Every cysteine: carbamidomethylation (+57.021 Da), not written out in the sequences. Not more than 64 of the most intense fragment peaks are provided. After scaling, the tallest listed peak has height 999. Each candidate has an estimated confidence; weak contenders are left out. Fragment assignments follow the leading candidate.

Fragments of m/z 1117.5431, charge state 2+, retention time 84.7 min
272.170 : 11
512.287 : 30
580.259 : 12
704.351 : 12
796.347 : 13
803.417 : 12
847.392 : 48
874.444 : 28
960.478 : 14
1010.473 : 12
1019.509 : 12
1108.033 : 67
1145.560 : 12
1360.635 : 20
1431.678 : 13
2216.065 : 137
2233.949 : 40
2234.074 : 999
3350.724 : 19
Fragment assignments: 2234.07 precursor | 847.39 y7 | 512.29 b5 | 874.44 b8 | 1360.64 y12 | 960.48 y8 | 1431.68 y13 | 803.42 b7 | 1145.56 b11 | 272.17 y2
Proposed peptides:
1. LPAMVQYAGDVELPDTFDPR, probability 0.90
Modifications: none | Elemental formula: C100H152N24O32S | Share of listed intensity explained: 79% | Stretches of unproven order: L1-V5, Q6-Y7, G9-V11, P14-D18, P19-R20

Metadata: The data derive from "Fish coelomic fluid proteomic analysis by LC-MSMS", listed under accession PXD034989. Protease: trypsin. MS used: timsTOF Pro.